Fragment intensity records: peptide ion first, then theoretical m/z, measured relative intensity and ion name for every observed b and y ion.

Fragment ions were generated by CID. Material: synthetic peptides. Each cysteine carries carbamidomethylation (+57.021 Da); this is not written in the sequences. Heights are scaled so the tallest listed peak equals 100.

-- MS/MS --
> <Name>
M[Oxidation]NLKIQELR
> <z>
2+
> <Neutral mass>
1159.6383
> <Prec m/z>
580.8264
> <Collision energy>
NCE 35
Product m/z|I|label
175.119|7|y1
262.086|21|b2
288.203|100|y2
329.698|2|y5²⁺
375.170|45|b3
393.745|10|y6²⁺
417.246|18|y3
437.229|1|b7²⁺
450.287|8|y7²⁺
493.771|2|b8²⁺
503.265|7|b4
507.309|11|y8²⁺
545.304|57|y4
616.349|18|b5
658.388|95|y5
744.407|7|b6
786.483|71|y6
873.450|76|b7
899.567|23|y7
986.534|10|b8
1013.610|5|y8

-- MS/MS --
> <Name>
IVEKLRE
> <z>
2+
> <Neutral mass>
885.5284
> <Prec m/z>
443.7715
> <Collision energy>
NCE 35
Product m/z|I|label
213.160|21|b2
273.174|1|y4²⁺
304.162|5|y2
337.695|15|y5²⁺
342.202|5|b3
370.245|17|b6²⁺
387.229|50|y6²⁺
417.246|21|y3
545.341|28|y4
583.381|1|b5
674.383|100|y5
773.452|9|y6

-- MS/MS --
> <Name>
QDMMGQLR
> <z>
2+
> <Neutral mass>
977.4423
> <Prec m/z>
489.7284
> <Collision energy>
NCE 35
Product m/z|I|label
175.119|10|y1
244.093|13|b2
288.203|6|y2
368.186|100|y6²⁺
375.133|21|b3
416.262|14|y3
425.699|66|y7²⁺
473.283|21|y4
506.174|1|b4
563.195|6|b5
604.324|26|y5
691.254|23|b6
735.364|19|y6
804.338|19|b7
850.391|31|y7